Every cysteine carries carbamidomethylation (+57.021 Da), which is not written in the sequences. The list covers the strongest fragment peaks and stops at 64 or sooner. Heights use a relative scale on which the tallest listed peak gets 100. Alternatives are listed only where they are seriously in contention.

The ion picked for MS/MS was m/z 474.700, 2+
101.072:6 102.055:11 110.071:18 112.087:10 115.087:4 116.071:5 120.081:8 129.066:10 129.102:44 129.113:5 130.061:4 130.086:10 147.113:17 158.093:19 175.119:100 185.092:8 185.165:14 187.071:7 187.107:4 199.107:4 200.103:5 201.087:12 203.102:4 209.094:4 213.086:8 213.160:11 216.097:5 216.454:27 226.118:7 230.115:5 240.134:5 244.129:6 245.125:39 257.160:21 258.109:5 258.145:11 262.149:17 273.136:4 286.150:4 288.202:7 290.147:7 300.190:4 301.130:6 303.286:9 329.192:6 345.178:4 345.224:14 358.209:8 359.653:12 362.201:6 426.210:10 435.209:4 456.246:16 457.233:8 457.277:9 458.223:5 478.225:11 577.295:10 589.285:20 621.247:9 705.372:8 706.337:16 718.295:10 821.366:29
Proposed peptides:
  ETPSEDDR | probable, 95%
Molecular formula: C36H57N11O19 | Matched intensity: 26% | Cleavages seen: 4 of 7 | Measured neutral mass: 947.385 Da | Residues whose order the peaks leave open: E1-T2, S4-D6
Ion assignments: 102.055 -> a(1); 112.087 -> R-NH3 immonium; 129.113 -> R immonium; 158.093 -> y(1)-NH3; 175.119 -> y(1); 203.102 -> a(2); 213.086 -> b(2)-H2O; 290.147 -> y(2); 359.653 -> y(6)²⁺; 621.247 -> y(5); 718.295 -> y(6)

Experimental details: The sample was prepared from Homo sapiens. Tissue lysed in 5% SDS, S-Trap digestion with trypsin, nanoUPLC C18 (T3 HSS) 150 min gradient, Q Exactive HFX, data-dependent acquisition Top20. Peptides were produced with trypsin as the protease. Fragment ions were generated by HCD.